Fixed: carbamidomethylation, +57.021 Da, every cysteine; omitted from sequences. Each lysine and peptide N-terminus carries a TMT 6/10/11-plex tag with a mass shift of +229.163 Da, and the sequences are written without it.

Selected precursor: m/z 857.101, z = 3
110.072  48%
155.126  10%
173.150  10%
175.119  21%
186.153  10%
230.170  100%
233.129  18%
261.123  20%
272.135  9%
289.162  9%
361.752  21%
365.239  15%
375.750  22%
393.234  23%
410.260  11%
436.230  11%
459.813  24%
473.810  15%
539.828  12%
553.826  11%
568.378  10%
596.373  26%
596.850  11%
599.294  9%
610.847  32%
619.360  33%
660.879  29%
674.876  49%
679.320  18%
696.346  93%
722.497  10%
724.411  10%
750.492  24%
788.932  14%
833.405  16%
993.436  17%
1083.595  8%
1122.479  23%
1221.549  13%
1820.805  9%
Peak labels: y1 at 175.119, y2 at 289.162, y3 at 436.230, y4 at 599.294, y5 at 696.346, y6 at 833.405, y7 at 993.436, y8 at 1122.479, y9 at 1221.549, b1 at 393.234, b2 at 750.492, b2++ at 375.750, b4++ at 473.810, b5++ at 553.826, b6++ at 610.847, b7++ at 674.876, b8++ at 724.411, b9++ at 788.932, y2-NH3 at 272.135, y5-NH3 at 679.320, a1 at 365.239, a2 at 722.497, internal PY-CO at 233.129, internal PY at 261.123, immonium H at 110.072, intact tag at 230.170
What it could be:
1. YKPVCNQVECHPYFNR | almost certain
Mods: only the fixed ones; Elemental formula: C109[13C]8H175N29[15N]2O30S2; Calculated mass: 2568.2772 Da; Explained intensity: 74%; Bond coverage: 14 of 15; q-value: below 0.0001; From protein: Aldo-keto reductase family 1 member C3 (AKR1C3, P42330); Residues: 184-199; Species: Homo sapiens

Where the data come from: Sample species: Homo sapiens. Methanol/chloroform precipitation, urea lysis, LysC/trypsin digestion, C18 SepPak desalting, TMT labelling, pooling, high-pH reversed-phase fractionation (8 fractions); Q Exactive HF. The sample: run type: fraction series; material: cells; fraction: 6. The protein sample was treated with trypsin for digestion. Fragmentation by HCD; spectra measured on Q Exactive HF.